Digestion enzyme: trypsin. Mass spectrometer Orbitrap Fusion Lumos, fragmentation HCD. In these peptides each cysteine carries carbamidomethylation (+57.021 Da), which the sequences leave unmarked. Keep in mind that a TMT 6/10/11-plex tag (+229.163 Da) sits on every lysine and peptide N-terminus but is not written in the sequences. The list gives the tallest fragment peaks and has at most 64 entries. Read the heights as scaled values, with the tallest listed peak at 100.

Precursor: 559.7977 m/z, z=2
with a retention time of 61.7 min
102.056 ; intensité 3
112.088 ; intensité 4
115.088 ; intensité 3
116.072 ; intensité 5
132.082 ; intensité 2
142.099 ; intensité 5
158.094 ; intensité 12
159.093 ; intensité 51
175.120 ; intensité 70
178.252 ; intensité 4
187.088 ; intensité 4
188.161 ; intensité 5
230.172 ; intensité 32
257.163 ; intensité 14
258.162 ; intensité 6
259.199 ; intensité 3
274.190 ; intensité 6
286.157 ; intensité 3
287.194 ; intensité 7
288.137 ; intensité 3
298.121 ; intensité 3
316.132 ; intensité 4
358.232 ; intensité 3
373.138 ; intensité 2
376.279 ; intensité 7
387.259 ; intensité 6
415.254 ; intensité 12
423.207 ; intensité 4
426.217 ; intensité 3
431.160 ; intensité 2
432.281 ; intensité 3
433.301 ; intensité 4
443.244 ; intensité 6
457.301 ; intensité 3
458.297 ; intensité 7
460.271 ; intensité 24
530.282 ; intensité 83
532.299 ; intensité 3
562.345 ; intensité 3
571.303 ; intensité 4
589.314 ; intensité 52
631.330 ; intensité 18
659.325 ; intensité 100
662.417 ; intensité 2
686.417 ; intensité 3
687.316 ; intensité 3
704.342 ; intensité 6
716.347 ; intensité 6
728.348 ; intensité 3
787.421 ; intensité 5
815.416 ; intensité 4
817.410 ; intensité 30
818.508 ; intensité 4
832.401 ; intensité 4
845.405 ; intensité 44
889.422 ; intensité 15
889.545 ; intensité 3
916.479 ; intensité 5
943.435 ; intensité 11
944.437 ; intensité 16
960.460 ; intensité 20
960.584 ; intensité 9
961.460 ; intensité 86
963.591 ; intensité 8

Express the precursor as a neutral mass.
1117.581 Da, found by subtracting 1.00728 from the m/z and multiplying the difference by 2.

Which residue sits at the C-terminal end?
Arginine, R.

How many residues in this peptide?
Length: 7 residues.

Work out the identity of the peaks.
- y1, 175.120
- y2, 274.190
- y3, 460.271
- y4, 589.314
- y5, 704.342
- y6, 832.401
- b1, 287.194
- b2, 415.254
- b3, 530.282
- b4, 659.325
- b5, 845.405
- y1-NH3, 158.094
- y2-NH3, 257.163
- y3-NH3, 443.244
- y4-H2O, 571.303
- y4-H2O++, 286.157
- y5-NH3, 687.316
- a1, 259.199
- a2, 387.259
- a4, 631.330
- a5, 817.410
- int(EW-CO), 288.137
- int(EW-H2O), 298.121
- int(EW), 316.132
- int(QDE), 373.138
- int(DEW), 431.160
- E immonium, 102.056
- R-NH3 immonium, 112.088
- W immonium, 159.093
- cleaved tag, 230.172

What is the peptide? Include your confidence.
1. GQDEWVR (confidence 99%)

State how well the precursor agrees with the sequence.
Against the calculated m/z of 559.7932, the error is +8.0 ppm.